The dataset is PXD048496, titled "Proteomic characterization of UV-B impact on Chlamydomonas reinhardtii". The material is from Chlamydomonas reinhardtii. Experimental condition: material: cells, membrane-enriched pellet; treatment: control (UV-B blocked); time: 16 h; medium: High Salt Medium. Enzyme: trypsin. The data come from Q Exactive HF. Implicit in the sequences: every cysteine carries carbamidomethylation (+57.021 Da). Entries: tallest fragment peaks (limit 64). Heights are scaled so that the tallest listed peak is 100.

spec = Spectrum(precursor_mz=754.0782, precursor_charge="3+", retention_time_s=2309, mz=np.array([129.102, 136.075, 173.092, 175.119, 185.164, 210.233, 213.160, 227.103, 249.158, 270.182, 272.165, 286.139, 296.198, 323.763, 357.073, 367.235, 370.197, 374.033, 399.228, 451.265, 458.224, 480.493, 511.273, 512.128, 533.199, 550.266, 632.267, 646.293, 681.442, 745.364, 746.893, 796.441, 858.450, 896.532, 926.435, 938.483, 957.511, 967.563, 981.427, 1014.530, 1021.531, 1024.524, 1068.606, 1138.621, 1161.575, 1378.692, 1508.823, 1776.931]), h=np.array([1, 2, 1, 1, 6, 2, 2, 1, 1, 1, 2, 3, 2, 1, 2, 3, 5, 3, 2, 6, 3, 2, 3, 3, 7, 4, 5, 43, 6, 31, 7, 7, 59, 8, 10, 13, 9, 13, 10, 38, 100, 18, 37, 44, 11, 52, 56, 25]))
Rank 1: LVTAVGEVINKDPETKDYLR
ID confidence: 0.90
Other candidates: none
Modified residues: none
Intensity explained: 35%
Precursor neutral mass: 2259.213 Da
Assignments: 175.119 is y1 | 451.265 is y3 | 1021.531 is y8 | 511.273 is y8++ | 1378.692 is y11 | 1776.931 is y15 | 938.483 is y16++ | 1024.524 is y18++ | 213.160 is b2 | 296.198 is b3-H2O | 367.235 is b4-H2O | 185.164 is a2 | 286.139 is internal-VGE | 136.075 is imm(Y)